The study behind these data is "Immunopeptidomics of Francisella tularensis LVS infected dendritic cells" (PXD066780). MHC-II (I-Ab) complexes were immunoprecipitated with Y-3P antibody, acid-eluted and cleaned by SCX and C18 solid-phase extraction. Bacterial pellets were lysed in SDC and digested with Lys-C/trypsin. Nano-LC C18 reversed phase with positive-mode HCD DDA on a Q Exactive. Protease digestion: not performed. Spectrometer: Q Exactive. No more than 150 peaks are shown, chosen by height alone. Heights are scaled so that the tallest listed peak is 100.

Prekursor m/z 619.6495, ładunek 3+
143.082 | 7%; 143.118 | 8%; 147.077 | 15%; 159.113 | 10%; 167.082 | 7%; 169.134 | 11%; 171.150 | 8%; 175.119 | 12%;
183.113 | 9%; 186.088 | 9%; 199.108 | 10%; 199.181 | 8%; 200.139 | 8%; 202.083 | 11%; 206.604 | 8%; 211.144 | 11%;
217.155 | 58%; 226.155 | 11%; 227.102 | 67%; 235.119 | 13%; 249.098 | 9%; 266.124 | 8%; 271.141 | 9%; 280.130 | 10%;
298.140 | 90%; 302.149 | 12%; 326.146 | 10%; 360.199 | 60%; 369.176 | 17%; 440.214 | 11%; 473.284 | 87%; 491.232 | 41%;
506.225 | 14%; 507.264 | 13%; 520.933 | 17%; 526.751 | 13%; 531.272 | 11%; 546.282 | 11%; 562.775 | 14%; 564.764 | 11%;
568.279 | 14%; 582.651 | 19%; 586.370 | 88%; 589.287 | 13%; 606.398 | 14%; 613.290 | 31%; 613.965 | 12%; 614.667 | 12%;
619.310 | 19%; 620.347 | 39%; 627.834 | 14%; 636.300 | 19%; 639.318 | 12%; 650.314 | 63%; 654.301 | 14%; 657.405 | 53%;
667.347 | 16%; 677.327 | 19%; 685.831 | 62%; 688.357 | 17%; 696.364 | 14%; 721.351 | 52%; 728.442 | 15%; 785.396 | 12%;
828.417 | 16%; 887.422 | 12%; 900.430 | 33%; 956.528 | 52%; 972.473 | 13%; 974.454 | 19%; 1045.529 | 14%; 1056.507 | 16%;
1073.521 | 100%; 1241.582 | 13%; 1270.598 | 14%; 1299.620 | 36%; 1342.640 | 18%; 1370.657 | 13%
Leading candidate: VSNEELRGSTPEAAAQVV
Estimated confidence: good
Chemical formula: C77H129N23O30
Calculated mass: 1855.9276 Da
Precursor mass error: -0.5 ppm
Intensity explained: 32%
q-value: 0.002
Source protein: Elongation factor 1-gamma (Eef1g, Q9D8N0)
Protein's organism: Mus musculus
Peak identities:
159.113	a2
217.155	y2
271.141	internal-AAQ
280.130	internal-PEA-18
298.140	internal-PEA
369.176	internal-PEAA
440.214	internal-PEAAA
650.314	b12^2+
685.831	b13^2+
721.351	b14^2+
828.417	b7
972.473	b9
1045.529	a10
1073.521	b10
1299.620	b12
1370.657	b13